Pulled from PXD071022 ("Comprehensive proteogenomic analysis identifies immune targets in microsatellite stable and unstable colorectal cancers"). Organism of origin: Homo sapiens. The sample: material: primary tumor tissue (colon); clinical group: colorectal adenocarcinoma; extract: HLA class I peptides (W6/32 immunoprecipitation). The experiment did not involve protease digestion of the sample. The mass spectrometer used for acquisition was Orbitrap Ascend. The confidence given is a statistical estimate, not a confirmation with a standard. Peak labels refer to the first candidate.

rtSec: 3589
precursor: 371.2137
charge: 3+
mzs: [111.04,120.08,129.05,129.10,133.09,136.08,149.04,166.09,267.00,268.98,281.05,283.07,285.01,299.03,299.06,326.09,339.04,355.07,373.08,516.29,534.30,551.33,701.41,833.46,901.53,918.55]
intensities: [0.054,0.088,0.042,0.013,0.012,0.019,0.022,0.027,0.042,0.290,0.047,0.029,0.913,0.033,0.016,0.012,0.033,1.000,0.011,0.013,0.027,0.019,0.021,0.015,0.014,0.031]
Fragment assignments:
ion	m/z
imm F	120.08
imm Y	136.08
y1	166.09
b4-H2O	516.29
b4	534.30
b6-H2O	701.41
b7	833.46
Peptide: RYITKGNLF - 90%
PTMs: none | Formula: C52H82N14O13 | Theoretical neutral mass: 1110.6186 Da | Precursor error: +0.6 ppm | Cleavages seen: 3 of 8 | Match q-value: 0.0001 | Organism: Homo sapiens | Observed mass: 1110.619 Da | Residues whose order the peaks leave open: R1-T4, K5-N7